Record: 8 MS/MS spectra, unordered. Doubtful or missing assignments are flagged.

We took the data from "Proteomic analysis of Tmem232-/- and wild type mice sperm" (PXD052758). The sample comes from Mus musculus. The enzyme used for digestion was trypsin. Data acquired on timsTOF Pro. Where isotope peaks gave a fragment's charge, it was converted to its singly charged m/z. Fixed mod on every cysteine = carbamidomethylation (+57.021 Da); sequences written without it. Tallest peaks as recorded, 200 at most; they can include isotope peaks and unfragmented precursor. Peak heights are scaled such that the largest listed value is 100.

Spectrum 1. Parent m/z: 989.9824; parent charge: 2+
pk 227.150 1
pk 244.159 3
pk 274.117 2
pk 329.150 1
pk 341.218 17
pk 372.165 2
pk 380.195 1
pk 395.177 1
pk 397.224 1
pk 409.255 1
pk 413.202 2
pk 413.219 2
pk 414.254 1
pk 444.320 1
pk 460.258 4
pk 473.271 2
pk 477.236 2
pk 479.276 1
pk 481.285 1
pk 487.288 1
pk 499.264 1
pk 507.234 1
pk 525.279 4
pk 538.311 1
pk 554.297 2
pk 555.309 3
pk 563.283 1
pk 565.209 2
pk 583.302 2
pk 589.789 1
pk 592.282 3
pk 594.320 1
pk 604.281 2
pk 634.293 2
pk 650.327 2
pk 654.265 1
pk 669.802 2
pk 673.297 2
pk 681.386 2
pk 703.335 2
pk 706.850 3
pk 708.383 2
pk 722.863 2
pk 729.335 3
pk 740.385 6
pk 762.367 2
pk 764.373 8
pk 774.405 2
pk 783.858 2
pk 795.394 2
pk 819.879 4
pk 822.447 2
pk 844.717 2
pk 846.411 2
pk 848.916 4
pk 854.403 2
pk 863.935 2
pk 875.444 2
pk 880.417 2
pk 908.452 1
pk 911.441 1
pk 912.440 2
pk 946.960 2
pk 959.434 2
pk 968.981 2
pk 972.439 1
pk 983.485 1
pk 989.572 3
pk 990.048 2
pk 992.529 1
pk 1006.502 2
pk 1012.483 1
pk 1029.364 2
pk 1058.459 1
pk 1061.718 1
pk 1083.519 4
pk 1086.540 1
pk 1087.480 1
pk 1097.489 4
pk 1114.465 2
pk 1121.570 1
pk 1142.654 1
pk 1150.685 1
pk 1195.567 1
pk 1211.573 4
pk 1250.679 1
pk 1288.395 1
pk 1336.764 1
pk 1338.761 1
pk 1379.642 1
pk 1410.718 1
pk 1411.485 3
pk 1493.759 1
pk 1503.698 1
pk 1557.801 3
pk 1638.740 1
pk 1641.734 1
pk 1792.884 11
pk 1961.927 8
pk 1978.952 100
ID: WPLQGWQATFGGGDHPPK
Confidence: 99%
Monoisotopic mass: 1977.9486 Da
Mass error: +0.8 ppm
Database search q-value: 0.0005
Cleavage: one end was not made by the enzyme
Residues whose order the peaks leave open: P2-L3, G5-W6, G13-H15, P16-K18
Annotated peaks: 341.218: y3 | 650.327: y6 | 764.373: y8 | 911.441: y9 | 1012.483: y10 | 1083.519: y11 | 1211.573: y12 | 1792.884: y17 | 397.224: b3 | 525.279: b4 | 1638.740: b15 | 819.879: b15++ | 1379.642: y13-H2O | 1978.952: p

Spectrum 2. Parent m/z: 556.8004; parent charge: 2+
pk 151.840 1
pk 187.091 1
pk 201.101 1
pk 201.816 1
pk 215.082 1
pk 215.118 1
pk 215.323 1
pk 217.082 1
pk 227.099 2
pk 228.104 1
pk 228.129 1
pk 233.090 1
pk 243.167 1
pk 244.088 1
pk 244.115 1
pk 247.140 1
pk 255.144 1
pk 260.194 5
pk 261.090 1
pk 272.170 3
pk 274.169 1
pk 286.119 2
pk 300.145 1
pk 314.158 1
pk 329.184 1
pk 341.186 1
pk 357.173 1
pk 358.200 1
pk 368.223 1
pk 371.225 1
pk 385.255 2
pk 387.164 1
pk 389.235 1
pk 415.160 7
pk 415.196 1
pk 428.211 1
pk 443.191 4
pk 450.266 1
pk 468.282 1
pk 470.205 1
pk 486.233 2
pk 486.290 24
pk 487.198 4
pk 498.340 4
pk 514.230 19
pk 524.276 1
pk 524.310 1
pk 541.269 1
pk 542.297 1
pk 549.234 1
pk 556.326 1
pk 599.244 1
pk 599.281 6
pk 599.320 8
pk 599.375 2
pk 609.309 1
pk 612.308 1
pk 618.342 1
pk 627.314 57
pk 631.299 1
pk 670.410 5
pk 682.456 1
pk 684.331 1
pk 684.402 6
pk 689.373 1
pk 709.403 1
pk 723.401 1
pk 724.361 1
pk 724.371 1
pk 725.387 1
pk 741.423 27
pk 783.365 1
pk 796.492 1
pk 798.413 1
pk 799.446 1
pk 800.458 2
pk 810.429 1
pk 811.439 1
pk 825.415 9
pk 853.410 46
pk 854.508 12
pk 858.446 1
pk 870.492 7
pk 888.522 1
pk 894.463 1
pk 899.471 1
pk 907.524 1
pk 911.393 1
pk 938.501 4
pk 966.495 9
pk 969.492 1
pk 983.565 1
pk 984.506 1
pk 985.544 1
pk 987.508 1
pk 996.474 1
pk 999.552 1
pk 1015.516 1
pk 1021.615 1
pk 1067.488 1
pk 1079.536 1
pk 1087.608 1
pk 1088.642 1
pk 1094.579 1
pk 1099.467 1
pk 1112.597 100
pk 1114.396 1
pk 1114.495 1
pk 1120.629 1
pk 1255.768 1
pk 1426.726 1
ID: no confident match

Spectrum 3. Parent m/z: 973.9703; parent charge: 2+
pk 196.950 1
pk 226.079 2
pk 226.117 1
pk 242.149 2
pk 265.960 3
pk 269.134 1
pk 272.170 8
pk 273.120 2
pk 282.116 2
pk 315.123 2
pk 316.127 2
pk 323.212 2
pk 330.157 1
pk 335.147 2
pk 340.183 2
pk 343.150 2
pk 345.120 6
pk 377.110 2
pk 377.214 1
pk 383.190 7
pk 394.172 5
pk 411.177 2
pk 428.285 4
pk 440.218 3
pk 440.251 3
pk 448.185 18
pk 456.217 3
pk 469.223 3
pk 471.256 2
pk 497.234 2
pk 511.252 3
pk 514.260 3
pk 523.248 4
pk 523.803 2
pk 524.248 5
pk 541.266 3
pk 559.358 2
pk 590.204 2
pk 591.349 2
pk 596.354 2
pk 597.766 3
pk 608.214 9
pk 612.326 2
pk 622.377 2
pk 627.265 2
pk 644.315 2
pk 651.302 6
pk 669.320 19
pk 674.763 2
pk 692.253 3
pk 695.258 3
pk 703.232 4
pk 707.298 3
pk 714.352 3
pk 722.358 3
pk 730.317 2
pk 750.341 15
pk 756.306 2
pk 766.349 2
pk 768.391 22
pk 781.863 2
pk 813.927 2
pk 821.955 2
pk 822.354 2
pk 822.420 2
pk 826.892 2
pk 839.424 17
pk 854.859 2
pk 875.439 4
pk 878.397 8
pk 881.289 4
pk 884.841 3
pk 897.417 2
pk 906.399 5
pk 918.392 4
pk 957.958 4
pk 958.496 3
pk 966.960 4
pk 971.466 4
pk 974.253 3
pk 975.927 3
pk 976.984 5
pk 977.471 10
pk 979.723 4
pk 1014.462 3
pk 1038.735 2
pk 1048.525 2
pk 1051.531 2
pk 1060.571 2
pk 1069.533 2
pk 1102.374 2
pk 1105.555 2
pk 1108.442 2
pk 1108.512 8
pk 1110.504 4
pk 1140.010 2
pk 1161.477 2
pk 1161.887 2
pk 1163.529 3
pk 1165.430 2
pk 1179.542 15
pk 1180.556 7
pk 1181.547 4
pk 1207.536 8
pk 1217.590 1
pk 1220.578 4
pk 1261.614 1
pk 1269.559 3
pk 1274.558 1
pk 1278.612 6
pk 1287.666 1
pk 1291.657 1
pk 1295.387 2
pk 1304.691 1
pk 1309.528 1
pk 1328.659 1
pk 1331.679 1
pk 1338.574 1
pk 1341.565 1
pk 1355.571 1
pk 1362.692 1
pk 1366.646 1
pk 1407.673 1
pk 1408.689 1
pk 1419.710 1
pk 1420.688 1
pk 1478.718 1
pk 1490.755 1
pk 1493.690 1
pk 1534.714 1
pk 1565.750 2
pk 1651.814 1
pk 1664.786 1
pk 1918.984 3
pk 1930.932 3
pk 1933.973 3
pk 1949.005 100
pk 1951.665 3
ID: [Delta:H(2)C(2)]-IGADGTQVAMVQFTDDPR
Confidence: 85%
Competing matches: other (confidence 15%)
Monoisotopic mass: 1945.9204 Da
Mass error: +2.9 ppm
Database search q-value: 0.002
Residues whose order the peaks leave open: I1-D4, F13-D16, P17-R18
Annotated peaks: 272.170: y2 | 750.341: y6 | 878.397: y7 | 977.471: y8 | 1108.512: y9 | 1179.542: y10 | 1278.612: y11 | 383.190: b4 | 440.218: b5 | 541.266: b6 | 669.320: b7 | 768.391: b8 | 839.424: b9 | 1069.533: b11 | 523.248: b6-H2O | 651.302: b7-H2O | 1051.531: b11-H2O

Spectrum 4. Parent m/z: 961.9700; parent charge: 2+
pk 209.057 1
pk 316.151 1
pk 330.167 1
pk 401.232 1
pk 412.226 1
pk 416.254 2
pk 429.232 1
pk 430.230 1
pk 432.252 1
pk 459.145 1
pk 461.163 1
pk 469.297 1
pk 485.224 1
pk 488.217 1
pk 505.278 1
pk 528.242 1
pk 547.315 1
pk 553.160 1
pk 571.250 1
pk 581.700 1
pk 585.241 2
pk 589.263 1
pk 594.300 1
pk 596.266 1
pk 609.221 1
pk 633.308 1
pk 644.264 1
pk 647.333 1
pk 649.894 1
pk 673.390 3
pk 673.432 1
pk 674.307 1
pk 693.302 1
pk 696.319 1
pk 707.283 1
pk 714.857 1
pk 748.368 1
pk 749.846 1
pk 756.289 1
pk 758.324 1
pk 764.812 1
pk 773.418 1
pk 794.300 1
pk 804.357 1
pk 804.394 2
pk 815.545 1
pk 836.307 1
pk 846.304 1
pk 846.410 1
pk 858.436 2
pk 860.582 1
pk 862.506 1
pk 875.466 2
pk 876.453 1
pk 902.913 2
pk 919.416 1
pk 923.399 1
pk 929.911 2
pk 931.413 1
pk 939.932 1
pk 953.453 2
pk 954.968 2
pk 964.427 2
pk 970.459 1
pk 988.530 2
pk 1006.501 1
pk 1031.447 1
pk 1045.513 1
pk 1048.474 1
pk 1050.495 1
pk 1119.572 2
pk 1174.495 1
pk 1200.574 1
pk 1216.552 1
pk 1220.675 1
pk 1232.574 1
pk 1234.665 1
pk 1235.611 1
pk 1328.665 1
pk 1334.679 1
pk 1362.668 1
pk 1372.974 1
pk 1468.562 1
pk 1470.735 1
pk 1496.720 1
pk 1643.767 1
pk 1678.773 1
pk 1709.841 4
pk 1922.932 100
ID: VDTLCTNMLSDKEQLR
Confidence: 90%
Monoisotopic mass: 1921.9237 Da
Mass error: +0.9 ppm
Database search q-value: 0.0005
Cleavage: one end was not made by the enzyme
Residues whose order the peaks leave open: V1-T3, T6-N7, S10-D11, K12-E13, Q14-R16
Annotated peaks: 416.254: y3 | 673.390: y5 | 875.466: y7 | 988.530: y8 | 1119.572: y9 | 1334.679: y11 | 804.394: y13++ | 316.151: b3 | 429.232: b4 | 589.263: b5 | 804.357: b7 | 1048.474: b9 | 858.436: y7-NH3 | 846.410: y14-NH3++ | 571.250: b5-H2O | 1031.447: b9-NH3 | 953.453: p-NH3++

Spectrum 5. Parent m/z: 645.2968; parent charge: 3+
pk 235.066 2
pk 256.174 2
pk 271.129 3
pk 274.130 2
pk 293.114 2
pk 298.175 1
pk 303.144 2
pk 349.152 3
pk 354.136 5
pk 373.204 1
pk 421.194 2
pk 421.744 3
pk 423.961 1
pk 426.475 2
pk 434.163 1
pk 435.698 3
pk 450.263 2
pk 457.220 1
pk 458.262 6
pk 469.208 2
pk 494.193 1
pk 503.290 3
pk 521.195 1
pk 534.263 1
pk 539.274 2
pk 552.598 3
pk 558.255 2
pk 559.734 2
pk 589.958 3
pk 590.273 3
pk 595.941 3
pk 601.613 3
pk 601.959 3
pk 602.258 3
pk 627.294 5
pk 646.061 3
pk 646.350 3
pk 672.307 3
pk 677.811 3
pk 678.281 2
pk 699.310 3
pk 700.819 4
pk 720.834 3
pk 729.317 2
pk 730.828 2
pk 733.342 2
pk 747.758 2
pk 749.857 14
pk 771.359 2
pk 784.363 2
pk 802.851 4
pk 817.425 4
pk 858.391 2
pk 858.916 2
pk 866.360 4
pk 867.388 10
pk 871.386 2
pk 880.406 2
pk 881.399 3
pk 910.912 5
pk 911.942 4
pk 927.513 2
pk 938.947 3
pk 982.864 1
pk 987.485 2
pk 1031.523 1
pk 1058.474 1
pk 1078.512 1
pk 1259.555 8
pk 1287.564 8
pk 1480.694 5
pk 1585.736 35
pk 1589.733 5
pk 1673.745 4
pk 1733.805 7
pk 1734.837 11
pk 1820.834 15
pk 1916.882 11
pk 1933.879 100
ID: no reliable match

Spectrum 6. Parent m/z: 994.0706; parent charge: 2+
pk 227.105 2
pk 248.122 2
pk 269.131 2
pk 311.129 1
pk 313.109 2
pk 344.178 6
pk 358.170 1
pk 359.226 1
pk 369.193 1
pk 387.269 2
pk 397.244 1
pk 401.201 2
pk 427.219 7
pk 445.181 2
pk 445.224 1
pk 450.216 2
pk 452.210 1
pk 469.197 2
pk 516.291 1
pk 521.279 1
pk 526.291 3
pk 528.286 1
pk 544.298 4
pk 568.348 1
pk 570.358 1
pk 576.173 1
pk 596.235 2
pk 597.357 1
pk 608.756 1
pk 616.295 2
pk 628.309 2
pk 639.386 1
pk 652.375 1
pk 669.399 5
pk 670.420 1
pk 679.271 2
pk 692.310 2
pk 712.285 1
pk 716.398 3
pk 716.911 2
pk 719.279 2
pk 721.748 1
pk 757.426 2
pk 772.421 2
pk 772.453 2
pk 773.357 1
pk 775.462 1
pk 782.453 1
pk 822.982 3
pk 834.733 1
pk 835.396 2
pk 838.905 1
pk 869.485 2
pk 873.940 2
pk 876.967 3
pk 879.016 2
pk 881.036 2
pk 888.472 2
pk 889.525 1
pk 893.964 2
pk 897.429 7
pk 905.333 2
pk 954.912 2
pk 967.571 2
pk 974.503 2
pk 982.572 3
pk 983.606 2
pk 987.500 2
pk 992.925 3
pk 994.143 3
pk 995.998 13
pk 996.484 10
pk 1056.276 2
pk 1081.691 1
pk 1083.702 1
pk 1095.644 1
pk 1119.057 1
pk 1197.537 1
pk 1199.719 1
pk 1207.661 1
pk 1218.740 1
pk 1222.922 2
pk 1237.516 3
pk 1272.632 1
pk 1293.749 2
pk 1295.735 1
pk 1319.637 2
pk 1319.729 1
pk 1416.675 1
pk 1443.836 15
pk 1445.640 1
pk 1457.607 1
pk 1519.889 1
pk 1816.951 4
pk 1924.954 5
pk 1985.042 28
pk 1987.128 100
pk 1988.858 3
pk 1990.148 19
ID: TELTVPQHVSLLPGQVIR
Confidence: 65%
Competing matches: other (confidence 35%)
Annotated peaks: 387.269: y3 | 669.399: y6 | 1218.740: y11 | 1443.836: y13 | 879.016: y16++ | 344.178: b3 | 445.224: b4 | 544.298: b5 | 652.375: y6-NH3 | 427.219: b4-H2O | 526.291: b5-H2O | 1987.128: p

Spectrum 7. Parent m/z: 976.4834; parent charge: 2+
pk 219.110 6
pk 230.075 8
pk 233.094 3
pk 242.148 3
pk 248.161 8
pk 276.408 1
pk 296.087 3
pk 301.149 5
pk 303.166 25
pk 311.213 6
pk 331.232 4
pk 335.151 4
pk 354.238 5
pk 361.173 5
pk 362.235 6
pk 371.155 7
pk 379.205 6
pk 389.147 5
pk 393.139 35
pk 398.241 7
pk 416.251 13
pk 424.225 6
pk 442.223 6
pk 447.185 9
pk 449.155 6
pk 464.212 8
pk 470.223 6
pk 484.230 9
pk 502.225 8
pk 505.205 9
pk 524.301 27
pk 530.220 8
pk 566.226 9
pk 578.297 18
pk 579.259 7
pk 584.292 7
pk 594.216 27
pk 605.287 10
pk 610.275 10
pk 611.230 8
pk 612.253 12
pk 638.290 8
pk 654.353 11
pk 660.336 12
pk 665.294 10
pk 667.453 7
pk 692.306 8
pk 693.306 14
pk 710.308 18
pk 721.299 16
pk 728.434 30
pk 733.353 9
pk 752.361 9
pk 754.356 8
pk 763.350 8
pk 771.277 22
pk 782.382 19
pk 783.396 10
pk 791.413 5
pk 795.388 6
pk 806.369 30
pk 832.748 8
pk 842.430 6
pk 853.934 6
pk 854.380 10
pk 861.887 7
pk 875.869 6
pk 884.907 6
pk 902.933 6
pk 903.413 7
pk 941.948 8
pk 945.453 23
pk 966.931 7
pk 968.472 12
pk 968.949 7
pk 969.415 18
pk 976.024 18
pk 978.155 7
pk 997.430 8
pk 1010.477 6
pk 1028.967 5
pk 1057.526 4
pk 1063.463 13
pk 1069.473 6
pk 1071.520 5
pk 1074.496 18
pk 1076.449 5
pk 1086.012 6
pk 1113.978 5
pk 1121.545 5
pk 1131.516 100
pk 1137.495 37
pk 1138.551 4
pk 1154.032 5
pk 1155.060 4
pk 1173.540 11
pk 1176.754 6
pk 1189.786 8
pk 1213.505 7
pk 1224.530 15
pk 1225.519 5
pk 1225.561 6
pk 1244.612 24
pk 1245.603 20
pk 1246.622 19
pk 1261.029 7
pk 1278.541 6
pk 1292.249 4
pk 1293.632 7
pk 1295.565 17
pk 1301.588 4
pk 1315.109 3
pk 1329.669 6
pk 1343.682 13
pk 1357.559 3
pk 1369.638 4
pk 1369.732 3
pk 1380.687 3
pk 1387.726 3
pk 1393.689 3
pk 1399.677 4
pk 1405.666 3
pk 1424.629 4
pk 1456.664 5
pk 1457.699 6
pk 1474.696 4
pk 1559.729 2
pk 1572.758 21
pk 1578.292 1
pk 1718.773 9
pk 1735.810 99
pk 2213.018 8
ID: [Delta:H(2)C(2)]-LYILQASPADAGEYVCR
Confidence: 35%
Competing matches: other (confidence 65%)
Annotated peaks: 335.151: y2 | 854.380: y7 | 969.415: y8 | 1137.495: y10 | 1224.530: y11 | 1295.565: y12 | 303.166: b2 | 416.251: b3 | 728.434: b6 | 1278.541: y12-NH3 | 398.241: b3-H2O

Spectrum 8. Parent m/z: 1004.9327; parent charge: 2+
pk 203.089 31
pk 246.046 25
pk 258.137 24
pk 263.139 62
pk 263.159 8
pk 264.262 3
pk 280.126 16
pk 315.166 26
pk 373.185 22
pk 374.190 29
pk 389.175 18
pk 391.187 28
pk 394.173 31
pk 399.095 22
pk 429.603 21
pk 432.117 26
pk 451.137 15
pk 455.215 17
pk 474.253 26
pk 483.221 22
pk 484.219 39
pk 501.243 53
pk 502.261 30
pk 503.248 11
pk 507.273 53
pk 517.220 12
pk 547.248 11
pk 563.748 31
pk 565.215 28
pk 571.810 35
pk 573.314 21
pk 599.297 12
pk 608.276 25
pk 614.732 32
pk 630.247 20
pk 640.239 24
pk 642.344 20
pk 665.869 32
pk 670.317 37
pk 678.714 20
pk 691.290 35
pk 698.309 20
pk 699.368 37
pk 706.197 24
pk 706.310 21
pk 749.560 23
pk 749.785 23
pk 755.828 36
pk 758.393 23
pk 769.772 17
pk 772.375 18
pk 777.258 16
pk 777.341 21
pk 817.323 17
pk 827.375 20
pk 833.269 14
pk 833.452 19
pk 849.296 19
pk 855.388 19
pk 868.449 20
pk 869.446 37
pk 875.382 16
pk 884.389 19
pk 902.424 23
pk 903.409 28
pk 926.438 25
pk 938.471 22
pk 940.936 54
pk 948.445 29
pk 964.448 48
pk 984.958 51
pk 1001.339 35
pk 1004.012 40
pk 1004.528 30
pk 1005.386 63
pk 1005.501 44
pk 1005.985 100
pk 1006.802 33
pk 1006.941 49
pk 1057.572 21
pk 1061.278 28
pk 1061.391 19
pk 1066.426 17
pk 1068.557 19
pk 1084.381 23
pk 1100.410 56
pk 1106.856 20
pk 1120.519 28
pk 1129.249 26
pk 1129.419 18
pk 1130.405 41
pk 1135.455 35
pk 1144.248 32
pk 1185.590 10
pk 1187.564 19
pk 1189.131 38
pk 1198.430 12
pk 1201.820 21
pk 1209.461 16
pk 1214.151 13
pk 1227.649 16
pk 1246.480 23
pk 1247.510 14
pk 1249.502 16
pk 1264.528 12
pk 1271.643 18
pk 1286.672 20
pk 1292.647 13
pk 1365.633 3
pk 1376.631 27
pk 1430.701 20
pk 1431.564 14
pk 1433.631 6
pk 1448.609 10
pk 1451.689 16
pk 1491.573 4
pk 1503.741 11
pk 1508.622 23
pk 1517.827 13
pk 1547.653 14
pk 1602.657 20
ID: AMVAQPAEQCCGESVQPF
Confidence: 40%
Competing matches: other (confidence 60%)
Annotated peaks: 263.139: y2 | 1508.622: y13 | 203.089: b2 | 373.185: b4 | 501.243: b5 | 926.438: b9 | 1246.480: b11 | 1491.573: y13-NH3 | 484.219: b5-NH3